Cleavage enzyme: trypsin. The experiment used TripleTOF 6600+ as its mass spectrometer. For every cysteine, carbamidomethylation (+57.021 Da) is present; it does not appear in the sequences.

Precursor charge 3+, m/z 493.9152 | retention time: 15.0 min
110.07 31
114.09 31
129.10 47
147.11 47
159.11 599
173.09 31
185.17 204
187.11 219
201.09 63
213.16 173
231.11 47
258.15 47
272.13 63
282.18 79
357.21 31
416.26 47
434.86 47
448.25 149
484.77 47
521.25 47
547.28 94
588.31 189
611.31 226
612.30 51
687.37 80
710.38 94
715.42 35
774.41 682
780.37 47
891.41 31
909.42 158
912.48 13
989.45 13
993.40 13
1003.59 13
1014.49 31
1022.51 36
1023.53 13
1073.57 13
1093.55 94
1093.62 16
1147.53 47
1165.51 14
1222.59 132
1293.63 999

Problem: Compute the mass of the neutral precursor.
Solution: The m/z less the proton mass (1.00728), all multiplied by 3, is 1478.724 Da.

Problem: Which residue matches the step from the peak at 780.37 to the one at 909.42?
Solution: Observed 129.05, residue mass 129.04, matched to glutamate (E).

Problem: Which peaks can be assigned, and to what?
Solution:
  147.11 y(1)
  780.37 y(6)
  909.42 y(7)
  1022.51 y(8)
  1093.55 y(9)
  547.28 y(9)²⁺
  1222.59 y(10)
  1293.63 y(11)
  187.11 b(2)
  258.15 b(3)
  891.41 y(7)-H2O
  159.11 a(2)

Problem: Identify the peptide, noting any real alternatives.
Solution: {"SVAEAIEEKNFDK": "99%"}

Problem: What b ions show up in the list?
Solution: b2 and b3.